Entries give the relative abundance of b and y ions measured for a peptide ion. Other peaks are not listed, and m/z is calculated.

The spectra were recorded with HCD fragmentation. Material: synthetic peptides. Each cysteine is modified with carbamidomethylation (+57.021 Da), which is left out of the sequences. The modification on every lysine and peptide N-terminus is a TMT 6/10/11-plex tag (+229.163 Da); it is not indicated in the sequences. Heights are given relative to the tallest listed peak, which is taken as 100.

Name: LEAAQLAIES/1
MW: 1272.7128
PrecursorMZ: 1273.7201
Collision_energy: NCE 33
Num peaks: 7
343.254 18 b1
472.297 41 b2
543.334 42 b3
614.371 52 b4
742.430 100 b5
855.514 62 b6
926.551 44 b7

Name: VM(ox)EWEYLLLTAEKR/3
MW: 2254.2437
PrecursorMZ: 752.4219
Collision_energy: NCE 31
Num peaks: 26
175.119 43 y1
266.692 100 y2++
329.239 46 b1
366.732 9 y4++
417.256 9 y5++
473.798 11 y6++
476.274 6 b2
530.340 14 y7++
532.377 9 y2
586.882 9 y8++
605.317 14 b3
661.419 9 y3
668.414 43 y9++
732.935 11 y10++
791.396 9 b4
825.974 31 y11++
833.504 26 y5
890.496 14 y12++
920.439 29 b5
946.588 20 y6
964.013 20 y13++
1041.073 17 b13++
1059.672 11 y7
1083.502 20 b6
1196.586 11 b7
1309.670 6 b8

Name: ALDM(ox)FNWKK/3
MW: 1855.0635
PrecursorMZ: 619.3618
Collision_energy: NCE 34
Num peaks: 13
301.207 34 b1
367.270 12 y2++
376.276 58 y1
414.291 24 b2
460.310 32 y3++
517.332 25 y4++
529.318 100 b3
590.866 30 y5++
664.383 37 y6++
721.897 10 y7++
733.534 12 y2
740.905 15 b8++
778.439 14 y8++

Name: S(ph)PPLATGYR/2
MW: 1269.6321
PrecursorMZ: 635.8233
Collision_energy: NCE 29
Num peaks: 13
175.119 10 y1
338.182 1 y2
395.204 3 y3
397.169 97 b1
437.743 3 y8++
496.251 2 y4
567.289 3 y5
704.358 4 b4
775.395 2 b5
777.425 5 y7
874.478 100 y8
933.464 2 b7
1096.528 2 b8

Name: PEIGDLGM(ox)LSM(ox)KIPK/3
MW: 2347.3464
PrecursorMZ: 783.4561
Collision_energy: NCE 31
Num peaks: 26
376.276 11 y1
456.266 32 b2
472.339 13 y4++
473.328 100 y2
545.857 8 y5++
569.350 17 b3
586.413 15 y3
589.373 12 y6++
626.371 4 b4
645.915 8 y7++
719.432 4 y8++
747.943 7 y9++
804.485 43 y10++
854.482 9 b6
861.999 3 y11++
881.978 16 b12++
890.509 16 y12++
911.504 9 b7
938.520 39 b13++
943.670 4 y4
947.051 14 y13++
1011.573 4 y14++
1058.539 9 b8
1171.623 4 b9
1177.738 3 y6
1258.655 3 b10

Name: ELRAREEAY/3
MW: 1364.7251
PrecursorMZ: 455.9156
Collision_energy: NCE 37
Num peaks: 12
182.081 100 y1
253.118 17 y2
314.703 19 b3++
359.213 90 b1
428.272 4 b5++
472.297 12 b2
492.793 6 b6++
504.267 98 y8++
557.314 12 b7++
592.833 4 b8++
699.435 4 b4
738.342 31 y6

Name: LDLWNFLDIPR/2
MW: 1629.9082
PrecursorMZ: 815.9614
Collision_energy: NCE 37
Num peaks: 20
175.119 25 y1
272.172 36 y2
343.254 16 b1
385.256 100 y3
458.281 65 b2
500.283 5 y4
571.365 29 b3
613.367 3 y5
757.445 17 b4
760.435 5 y6
871.488 26 b5
874.478 9 y7
1018.556 12 b6
1060.557 11 y8
1131.640 5 b7
1173.641 22 y9
1246.667 41 b8
1288.668 12 y10
1359.751 4 b9
1456.804 2 b10

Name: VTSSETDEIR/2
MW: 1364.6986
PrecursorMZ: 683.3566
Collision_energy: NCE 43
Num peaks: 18
175.119 84 y1
288.203 100 y2
329.239 44 b1
417.246 63 y3
430.286 17 b2
517.318 18 b3
532.273 6 y4
604.350 17 b4
633.320 16 y5
733.393 25 b5
762.363 3 y6
834.441 6 b6
849.395 5 y7
936.427 9 y8
949.468 49 b7
1037.475 22 y9
1078.510 14 b8
1191.594 7 b9

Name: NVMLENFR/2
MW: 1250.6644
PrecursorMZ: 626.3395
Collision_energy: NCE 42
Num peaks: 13
175.119 92 y1
322.187 20 y2
344.213 100 b1
436.230 45 y3
443.282 100 b2
565.273 9 y4
574.322 100 b3
678.357 10 y5
687.406 36 b4
809.397 14 y6
816.449 29 b5
908.466 10 y7
930.492 10 b6

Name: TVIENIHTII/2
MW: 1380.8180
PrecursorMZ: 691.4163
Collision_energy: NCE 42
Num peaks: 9
331.218 12 b1
430.286 26 b2
483.293 1 y4
518.803 6 b7++
543.370 25 b3
569.327 5 b8++
672.413 42 b4
786.456 100 b5
899.540 32 b6

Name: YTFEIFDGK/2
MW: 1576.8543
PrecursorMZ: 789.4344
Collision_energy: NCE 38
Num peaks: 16
376.276 9 y1
393.234 36 b1
433.297 100 y2
494.281 25 b2
548.324 16 y3
641.350 12 b3
695.393 26 y4
770.392 51 b4
808.477 17 y5
883.476 17 b5
937.519 8 y6
1030.545 7 b6
1084.588 8 y7
1145.572 22 b7
1185.635 10 y8
1202.593 2 b8